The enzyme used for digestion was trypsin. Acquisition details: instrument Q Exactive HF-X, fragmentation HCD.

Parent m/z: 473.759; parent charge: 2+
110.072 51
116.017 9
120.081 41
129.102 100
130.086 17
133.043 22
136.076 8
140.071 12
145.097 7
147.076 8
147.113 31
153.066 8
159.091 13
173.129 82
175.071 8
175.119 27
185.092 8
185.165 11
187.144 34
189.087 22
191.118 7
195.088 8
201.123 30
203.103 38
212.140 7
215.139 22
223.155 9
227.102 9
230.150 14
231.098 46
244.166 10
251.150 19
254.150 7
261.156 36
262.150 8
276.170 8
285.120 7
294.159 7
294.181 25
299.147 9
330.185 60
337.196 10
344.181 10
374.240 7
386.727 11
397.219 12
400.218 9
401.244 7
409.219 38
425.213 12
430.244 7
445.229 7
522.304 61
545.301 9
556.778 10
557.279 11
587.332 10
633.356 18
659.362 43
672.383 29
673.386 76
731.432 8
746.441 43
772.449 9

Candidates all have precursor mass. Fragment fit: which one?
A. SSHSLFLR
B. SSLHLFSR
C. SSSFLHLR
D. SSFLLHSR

Option B.

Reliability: confident
Annotated peaks: 522.304 y4 | 330.185 y5++ | 110.072 immonium H | 659.362 y5 | 120.081 immonium F | 409.219 y3 | 175.119 y1 | 425.213 b4 | 397.219 a4 | 386.727 y6++ | 772.449 y6 | 175.071 b2 | 147.076 a2 | 262.150 y2 | 430.244 y7++